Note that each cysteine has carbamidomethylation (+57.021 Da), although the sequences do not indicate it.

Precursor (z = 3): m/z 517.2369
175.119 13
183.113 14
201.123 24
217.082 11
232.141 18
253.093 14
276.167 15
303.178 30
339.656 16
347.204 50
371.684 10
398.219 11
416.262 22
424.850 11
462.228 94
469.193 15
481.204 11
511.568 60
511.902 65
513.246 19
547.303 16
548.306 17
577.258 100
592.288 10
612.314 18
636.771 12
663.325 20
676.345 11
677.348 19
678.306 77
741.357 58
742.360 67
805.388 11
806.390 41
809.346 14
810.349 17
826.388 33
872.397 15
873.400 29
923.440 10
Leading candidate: FLHDVEMTDDATR, probability 0.99
Formula: C65H100N18O24S
Monoisotopic mass: 1548.6879 Da
Mass error: +0.7 ppm
Intensity explained: 48%
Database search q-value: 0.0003
From protein: Dynein axonemal heavy chain 7 (CHLRE_05g244250v5, A0A2K3DSC5)
Taxon: Chlamydomonas reinhardtii
Measured neutral mass: 1548.689 Da
Residues whose order the peaks leave open: F1-H3
Annotation: y1 at 175.12, y2 at 276.17, y3 at 347.20, y4 at 462.23, y5 at 577.26, y6 at 678.31, y6^2 at 339.66, y7 at 809.35, b3 at 398.22, b4 at 513.25, b5 at 612.31, b6 at 741.36, b7 at 872.40, internal TD at 217.08, internal HD at 253.09, internal HDVE at 481.20

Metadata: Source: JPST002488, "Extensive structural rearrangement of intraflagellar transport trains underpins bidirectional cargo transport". Taxonomy: Chlamydomonas reinhardtii. Recorded for this sample: strain: CC-4422 (dhc1b-3, mt+); genotype: dhc1b-3 temperature-sensitive dynein-2 heavy chain mutant; material: cilia; treatment: 34 °C for 10 hours, in situ DSSO cross-linking; medium: Tris-acetate-phosphate (TAP); extract: DSSO cross-linked peptides, size exclusion chromatography fraction; fraction: SEC B12. For digestion, trypsin was used. Spectrometer: Orbitrap Eclipse.